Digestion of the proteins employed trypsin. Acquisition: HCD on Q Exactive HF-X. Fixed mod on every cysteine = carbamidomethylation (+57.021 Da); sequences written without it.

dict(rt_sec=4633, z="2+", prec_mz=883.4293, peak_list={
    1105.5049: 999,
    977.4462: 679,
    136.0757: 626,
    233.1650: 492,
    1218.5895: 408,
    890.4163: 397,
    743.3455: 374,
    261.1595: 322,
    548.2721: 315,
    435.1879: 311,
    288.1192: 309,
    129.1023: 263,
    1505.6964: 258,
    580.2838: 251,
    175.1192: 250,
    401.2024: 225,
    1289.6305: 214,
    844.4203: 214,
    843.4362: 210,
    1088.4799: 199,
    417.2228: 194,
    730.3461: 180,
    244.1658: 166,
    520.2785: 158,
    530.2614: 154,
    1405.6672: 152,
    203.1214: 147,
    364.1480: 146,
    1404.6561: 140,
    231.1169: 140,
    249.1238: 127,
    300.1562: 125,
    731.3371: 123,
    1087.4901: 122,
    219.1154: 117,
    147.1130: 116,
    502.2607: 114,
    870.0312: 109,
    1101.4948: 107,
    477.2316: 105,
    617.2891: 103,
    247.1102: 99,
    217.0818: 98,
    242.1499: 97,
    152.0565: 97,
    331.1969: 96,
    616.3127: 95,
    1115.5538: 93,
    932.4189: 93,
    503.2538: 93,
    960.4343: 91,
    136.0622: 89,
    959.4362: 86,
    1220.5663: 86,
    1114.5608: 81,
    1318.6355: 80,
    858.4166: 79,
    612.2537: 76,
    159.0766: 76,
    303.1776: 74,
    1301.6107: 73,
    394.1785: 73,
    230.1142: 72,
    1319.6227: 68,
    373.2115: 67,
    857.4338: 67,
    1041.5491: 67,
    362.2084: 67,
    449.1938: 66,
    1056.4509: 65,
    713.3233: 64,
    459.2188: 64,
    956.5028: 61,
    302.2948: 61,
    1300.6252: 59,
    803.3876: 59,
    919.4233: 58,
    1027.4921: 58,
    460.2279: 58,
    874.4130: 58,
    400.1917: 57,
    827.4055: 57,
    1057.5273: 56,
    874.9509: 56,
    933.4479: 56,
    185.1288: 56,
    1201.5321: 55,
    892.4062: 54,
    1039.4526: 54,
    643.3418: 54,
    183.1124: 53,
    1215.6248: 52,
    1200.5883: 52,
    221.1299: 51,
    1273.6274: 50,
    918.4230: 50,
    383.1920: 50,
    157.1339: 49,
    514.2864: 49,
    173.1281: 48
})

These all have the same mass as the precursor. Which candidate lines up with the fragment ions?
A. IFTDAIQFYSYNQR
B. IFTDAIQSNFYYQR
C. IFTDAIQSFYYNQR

Best fit: C
In terms of matched b and y ions, the counts are 14 for A, 14 for B and 16 for C.

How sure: 99%
Interpreted peaks:
1105.5049	y_8
977.4462	y_7
136.0757	Y immonium
233.1650	a_2
1218.5895	y_9
890.4163	y_6
743.3455	y_5
261.1595	b_2
548.2721	b_5
435.1879	internal FTDA
288.1192	internal TDA
1505.6964	y_12
580.2838	y_4
175.1192	y_1
401.2024	internal TDAI
1289.6305	y_10
1088.4799	y_8-NH3
417.2228	y_3
520.2785	a_5
530.2614	b_5-H2O
1405.6672	y_11 isotope
364.1480	internal FTD
1404.6561	y_11
249.1238	internal FT
300.1562	internal DAI
1087.4901	y_8-H2O
477.2316	b_4
217.0818	internal TD
242.1499	internal IQ
960.4343	y_7-H2O isotope
959.4362	y_7-H2O
303.1776	y_2
362.2084	b_3
459.2188	b_4-H2O
400.1917	y_3-NH3
185.1288	internal AI
643.3418	b_6-H2O
1200.5883	y_9-H2O
221.1299	internal FT-CO
157.1339	internal AI-CO